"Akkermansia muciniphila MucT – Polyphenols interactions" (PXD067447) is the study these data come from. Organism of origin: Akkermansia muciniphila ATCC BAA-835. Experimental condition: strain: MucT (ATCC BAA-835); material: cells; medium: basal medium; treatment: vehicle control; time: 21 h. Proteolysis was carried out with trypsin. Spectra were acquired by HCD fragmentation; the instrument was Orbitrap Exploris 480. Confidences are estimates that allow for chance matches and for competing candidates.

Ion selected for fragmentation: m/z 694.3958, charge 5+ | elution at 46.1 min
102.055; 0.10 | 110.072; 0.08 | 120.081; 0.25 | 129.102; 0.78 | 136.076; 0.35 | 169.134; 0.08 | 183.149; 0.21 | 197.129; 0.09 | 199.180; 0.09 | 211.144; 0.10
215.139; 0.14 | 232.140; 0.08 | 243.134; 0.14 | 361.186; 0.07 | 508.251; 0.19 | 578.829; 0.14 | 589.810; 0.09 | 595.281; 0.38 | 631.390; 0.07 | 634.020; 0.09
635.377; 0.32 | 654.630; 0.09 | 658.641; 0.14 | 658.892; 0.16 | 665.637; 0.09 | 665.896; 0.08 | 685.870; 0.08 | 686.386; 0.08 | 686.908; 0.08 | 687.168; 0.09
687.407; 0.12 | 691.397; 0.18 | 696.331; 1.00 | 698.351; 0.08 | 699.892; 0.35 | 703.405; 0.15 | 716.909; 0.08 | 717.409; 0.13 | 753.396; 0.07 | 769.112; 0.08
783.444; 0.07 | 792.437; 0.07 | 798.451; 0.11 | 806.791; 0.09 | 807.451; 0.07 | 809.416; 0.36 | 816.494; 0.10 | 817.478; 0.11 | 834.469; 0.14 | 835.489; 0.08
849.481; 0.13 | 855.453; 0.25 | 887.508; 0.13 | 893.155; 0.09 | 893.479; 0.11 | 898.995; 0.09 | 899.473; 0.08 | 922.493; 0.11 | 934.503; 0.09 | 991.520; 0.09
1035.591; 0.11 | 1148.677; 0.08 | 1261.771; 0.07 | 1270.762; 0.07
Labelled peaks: 232.140 y2 | 361.186 y3 | 508.251 y4 | 595.281 y5 | 696.331 y6 | 809.416 y7 | 922.493 y8 | 703.405 y12^2 | 1035.591 y18^2 | 578.829 b10^2 | 635.377 b11^2 | 699.892 b12^2 | 849.481 b22^3 | 102.055 imm E | 110.072 imm H | 120.081 imm F
Peptide: KLALVHDHIEIEPSPIRNKILEIITSFEGR
Conf.: 0.90
PTMs: none
Theoretical neutral mass: 3466.9300 Da
Mass error: +3.6 ppm
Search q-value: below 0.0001
Protein: DNA-directed RNA polymerase subunit beta (rpoB, B2UQY2)
Species: Akkermansia muciniphila
Neutral mass: 3466.943 Da